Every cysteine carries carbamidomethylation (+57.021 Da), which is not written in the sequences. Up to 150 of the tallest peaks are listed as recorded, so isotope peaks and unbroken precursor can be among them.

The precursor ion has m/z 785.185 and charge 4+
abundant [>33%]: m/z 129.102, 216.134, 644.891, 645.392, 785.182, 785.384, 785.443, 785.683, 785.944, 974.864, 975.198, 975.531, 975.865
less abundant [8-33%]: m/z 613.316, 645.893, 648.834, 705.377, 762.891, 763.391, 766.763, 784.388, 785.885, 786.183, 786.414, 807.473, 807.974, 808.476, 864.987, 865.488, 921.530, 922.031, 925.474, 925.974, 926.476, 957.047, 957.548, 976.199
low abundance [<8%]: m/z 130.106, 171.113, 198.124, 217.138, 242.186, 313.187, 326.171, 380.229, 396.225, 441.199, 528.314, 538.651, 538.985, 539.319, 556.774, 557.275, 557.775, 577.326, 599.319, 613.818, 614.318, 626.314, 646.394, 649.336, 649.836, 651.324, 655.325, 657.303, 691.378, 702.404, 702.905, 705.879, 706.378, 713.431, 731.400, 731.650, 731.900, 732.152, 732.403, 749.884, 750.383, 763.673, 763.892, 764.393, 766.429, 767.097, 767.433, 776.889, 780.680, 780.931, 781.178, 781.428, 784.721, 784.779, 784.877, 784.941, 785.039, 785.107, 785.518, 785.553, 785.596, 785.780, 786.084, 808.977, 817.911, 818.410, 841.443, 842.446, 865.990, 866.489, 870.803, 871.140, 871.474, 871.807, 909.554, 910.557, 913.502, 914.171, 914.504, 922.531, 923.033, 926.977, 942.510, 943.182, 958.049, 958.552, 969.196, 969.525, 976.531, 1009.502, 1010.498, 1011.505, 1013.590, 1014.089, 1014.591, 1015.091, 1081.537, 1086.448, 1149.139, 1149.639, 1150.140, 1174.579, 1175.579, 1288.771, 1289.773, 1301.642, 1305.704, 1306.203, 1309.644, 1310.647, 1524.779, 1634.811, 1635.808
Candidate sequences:
#1 [+43.0058]-SKPSKPSEPMLALDPIDPPGKPVPLNITR, likely
#2 SKPSK[+43.0058]PSEPMLALDPIDPPGKPVPLNITR, unlikely
The fragments leave the site open.
Organism: Homo sapiens; Precursor neutral mass: 3136.711 Da
Peak labels, assuming the first:
SK-18 internal: 198.124
SK internal: 216.134
SK internal 13C: 217.138
KPS internal: 313.187
LDP internal: 326.171
PPGK internal: 380.229
DPID internal: 441.199
y15^3: 538.651
y15^3 13C: 538.985
PLNIT internal: 539.319
b10^2: 556.774
b10^2 13C: 557.275
b10^2 13C2: 557.775
b11^2: 613.316
b11^2 13C: 613.818
b11^2 13C2: 614.318
PSKPSE internal: 626.314
y12^2: 644.891
y12^2 13C: 645.392
y12^2 13C2: 645.893
y12^2 13C3: 646.394
b12^2: 648.834
b12^2 13C: 649.336
b12^2 13C2: 649.836
y13^2: 702.404
y13^2 13C: 702.905
b13^2: 705.377
b13^2 13C: 705.879
b13^2 13C2: 706.378
y6: 713.431
b14^2: 762.891
b14^2 13C: 763.391
b14^2 13C2: 763.892
b14^2 13C3: 764.393
precursor-18^4: 780.680
precursor-17^4: 780.931
precursor-17^4 13C: 781.178
precursor-17^4 13C2: 781.428
precursor^4: 785.182
y15^2: 807.473
y15^2 13C: 807.974
y15^2 13C2: 808.476
y15^2 13C3: 808.977
b24^3: 841.443
y16^2: 864.987
y16^2 13C: 865.488
y16^2 13C2: 865.990
y16^2 13C3: 866.489
y8: 909.554
y8 13C: 910.557
y17^2: 921.530
y17^2 13C: 922.031
y17^2 13C2: 922.531
y17^2 13C3: 923.033
b17^2: 925.474
b17^2 13C: 925.974
b17^2 13C2: 926.476
b17^2 13C3: 926.977
y18^2: 957.047
y18^2 13C: 957.548
y18^2 13C2: 958.049
y18^2 13C3: 958.552
y19^2: 1013.590
y19^2 13C: 1014.089
y19^2 13C2: 1014.591
y19^2 13C3: 1015.091
y12: 1288.771
y12 13C: 1289.773
b14: 1524.779

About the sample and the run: The sample analysed here came from Homo sapiens. The protease used was trypsin. Fragmentation method: HCD.